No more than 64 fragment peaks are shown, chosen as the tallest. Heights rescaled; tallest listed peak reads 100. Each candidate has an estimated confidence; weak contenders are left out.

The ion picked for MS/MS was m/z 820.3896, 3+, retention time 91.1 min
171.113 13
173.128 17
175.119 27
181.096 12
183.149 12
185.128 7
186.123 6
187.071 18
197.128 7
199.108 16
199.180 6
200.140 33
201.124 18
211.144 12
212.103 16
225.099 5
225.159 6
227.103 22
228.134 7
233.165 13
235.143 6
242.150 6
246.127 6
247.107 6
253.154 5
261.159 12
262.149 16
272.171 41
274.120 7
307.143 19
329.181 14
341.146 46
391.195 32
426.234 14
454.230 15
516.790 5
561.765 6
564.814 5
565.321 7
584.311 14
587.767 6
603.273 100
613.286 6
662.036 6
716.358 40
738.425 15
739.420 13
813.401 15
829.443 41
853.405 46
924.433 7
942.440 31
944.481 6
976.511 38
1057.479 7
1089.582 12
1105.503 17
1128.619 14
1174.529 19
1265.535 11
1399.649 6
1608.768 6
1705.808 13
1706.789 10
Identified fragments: 175.12 y1, 262.15 y2, 391.20 y3, 716.36 y6, 829.44 y7, 976.51 y8, 171.11 b1, 242.15 b2
Peptide: (cam)-LATMEDTVEYC(cam)LFLIPDESR (0.80)

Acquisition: Sampled organism(s): Homo sapiens. Sample details: strain: UM-UC-3; material: cultured cells; genotype: empty vector control; health: urothelial carcinoma; medium: DMEM GlutaMAX with 10% fetal calf serum. Enzyme: trypsin. Instrument: Q Exactive; fragmentation: HCD.